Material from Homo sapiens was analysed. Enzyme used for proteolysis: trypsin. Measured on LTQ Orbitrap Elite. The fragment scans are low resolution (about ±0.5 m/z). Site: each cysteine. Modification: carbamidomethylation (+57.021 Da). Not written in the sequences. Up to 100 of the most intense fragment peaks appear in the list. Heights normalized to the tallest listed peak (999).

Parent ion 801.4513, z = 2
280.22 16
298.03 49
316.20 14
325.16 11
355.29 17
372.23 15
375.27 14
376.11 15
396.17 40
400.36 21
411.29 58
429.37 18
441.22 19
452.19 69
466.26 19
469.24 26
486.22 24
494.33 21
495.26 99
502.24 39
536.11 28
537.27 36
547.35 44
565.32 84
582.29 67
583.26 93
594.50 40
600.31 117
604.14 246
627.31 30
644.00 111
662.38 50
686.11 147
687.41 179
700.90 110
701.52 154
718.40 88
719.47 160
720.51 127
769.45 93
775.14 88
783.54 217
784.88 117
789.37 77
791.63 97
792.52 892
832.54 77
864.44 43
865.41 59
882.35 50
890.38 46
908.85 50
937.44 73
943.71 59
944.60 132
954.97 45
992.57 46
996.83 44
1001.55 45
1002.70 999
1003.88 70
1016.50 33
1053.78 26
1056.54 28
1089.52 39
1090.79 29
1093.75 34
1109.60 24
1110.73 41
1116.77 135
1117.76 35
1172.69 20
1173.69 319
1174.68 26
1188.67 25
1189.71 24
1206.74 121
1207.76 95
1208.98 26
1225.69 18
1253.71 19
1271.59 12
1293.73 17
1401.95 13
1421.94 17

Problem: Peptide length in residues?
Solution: Number of residues: 16.

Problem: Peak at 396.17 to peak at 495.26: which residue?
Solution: A difference of 99.09 is observed; it matches valine (V), residue mass 99.07.

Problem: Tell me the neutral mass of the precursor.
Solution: (m/z − 1.00728) × 2 = 1600.888 Da.

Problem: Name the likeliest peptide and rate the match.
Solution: DLSIGNPIPTVVSGAR[Label:13C(6)] (0.99)

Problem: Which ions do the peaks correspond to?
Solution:
- 1002.70: y10
- 1173.69: y12
- 687.41: y14^2
- 1116.77: y11
- 1206.74: b12
- 600.31: b6
- 644.00: y13^2
- 495.26: y5
- 1207.76: b12 13C
- 583.26: b6-NH3
- 1003.88: y10 13C
- 582.29: b6-H2O
- 411.29: b4-H2O
- 396.17: y4
- 594.50: y6
- 1117.76: y11 13C
- 1174.68: y12 13C
- 469.24: b5-NH3
- 1188.67: b12-H2O
- 486.22: b5
- 1293.73: b13
- 316.20: b3

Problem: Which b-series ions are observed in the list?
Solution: b3, b5, b6, b12 and b13.

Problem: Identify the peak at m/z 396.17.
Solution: The ion y4 gives the peak at m/z 396.17; it corresponds to the last 4 residues (SGAR), charge 1+.

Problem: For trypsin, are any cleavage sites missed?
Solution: Missed cleavages: none.

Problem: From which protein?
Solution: SR-related and CTD-associated factor 4 (SCAF4, O95104), residues 778 to 793.